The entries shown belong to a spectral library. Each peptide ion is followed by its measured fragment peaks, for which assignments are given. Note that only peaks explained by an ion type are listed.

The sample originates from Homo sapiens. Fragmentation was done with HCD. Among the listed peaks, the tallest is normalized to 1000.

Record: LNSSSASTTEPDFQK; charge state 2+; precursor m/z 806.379
102.06(79) = imm E
120.08(192) = imm F
129.10(72) = y1-H2O
147.11(96) = y1
200.14(67) = a2
202.08(138) = NS internal
211.11(165) = b2-NH3
213.09(108) = PD internal
228.13(446) = b2
258.14(60) = y2-NH3
275.17(85) = y2
276.13(56) = FQ internal
297.16(97) = b3-H2O
298.14(54) = b3-NH3
315.17(139) = b3
360.16(96) = PDF internal
384.19(53) = b4-H2O
422.24(184) = y3
488.22(95) = PDFQ internal
537.26(49) = y4
616.31(48) = y5-H2O
617.29(69) = y5-NH3
634.32(1000) = y5
745.35(93) = y6-H2O
763.37(123) = y6
864.41(245) = y7
965.45(228) = y8
1035.47(45) = y9-NH3
1052.49(482) = y9
1123.53(216) = y10
1210.56(226) = y11
1297.59(141) = y12
1384.63(179) = y13
1385.62(189) = y13 13C
Reliability: confident

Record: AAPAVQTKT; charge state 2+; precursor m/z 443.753
115.09(149) = a2
120.07(41) = y1
141.10(85) = AP-CO internal
143.08(111) = b2
169.10(129) = AP internal
228.13(11) = VQ internal
230.15(52) = y2-H2O
248.16(24) = y2
268.17(52) = PAV internal
349.21(33) = y3
363.71(184) = y7-H2O 2+
364.20(27) = y7-NH3 2+
372.71(1000) = y7 2+
396.22(85) = PAVQ internal
408.24(18) = y8 2+
459.26(15) = y4-H2O
460.24(16) = y4-NH3
477.26(49) = y4
497.27(60) = PAVQT internal
576.33(154) = y5
625.36(64) = PAVQTK internal
629.36(22) = y6-H2O
647.37(150) = y6
726.41(18) = y7-H2O
744.42(250) = y7
Reliability: confident